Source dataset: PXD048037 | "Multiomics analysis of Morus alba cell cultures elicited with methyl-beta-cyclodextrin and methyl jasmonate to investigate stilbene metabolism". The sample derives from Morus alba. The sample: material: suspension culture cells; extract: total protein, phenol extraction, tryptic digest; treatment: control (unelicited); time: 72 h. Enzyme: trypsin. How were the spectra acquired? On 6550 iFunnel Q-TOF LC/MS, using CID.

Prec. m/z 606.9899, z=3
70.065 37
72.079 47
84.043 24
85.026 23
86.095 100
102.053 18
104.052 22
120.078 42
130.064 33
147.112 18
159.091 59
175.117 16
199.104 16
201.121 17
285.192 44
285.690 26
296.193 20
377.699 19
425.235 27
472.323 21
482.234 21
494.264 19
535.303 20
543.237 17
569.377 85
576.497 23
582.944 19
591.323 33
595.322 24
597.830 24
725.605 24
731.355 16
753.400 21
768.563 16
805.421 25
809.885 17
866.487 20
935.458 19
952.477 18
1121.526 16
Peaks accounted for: 70.07 [imm. P] | 72.08 [imm. V] | 86.10 [imm. L/I] | 159.09 [imm. W] | 175.12 [y1] | 285.19 [y5(2+)] | 425.24 [internal-EPVV] | 472.32 [y4] | 569.38 [y5] | 591.32 [b6] | 866.49 [y7-18] | 935.46 [b9] | 1121.53 [b10]
Proposed sequence: [+42.0106]-AGIGHITQDWEPVVVR, fairly high, 90%
Mods: acetylation on the N-terminus | Share of listed intensity explained: 47% | Bond coverage: 6 of 15 | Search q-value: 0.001 | From protein: Multiprotein-bridging factor 1a (L484_010357, W9RNQ5) | Location: 2-17 | Neutral mass: 1817.948 Da